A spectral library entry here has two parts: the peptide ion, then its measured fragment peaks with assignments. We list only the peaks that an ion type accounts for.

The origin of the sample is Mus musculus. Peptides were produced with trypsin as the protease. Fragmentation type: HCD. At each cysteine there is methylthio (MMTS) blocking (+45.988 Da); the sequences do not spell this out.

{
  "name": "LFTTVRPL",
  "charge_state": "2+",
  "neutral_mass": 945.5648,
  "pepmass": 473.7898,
  "ms2": [[201.123, 4, "int TV"], [221.128, 3, "int FT-28"], [229.154, 5, "y2"], [233.165, 55, "a2"], [249.123, 3, "int FT"], [261.159, 16, "b2"], [334.708, 2, "y6-18^2"], [385.255, 5, "y3"], [399.236, 3, "b7-18^2"], [408.243, 17, "b7^2"], [458.272, 7, "int TTVR"], [464.784, 6, "precursor-18^2"], [484.324, 12, "y4"], [585.372, 25, "y5"], [668.407, 2, "y6-18"], [686.419, 100, "y6"], [815.478, 10, "b7"], [833.488, 19, "y7"]]
}
P(correct): 0.99

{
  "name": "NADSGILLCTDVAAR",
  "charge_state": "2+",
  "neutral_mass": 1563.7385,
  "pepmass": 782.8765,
  "ms2": [[158.092, 19, "a2"], [175.119, 32, "y1"], [186.087, 36, "b2"], [894.418, 73, "y8"], [1007.500, 100, "y9"], [1120.577, 21, "y10"], [1177.608, 97, "y11"], [1264.640, 27, "y12"], [1379.667, 19, "y13"]]
}
P(correct): 0.99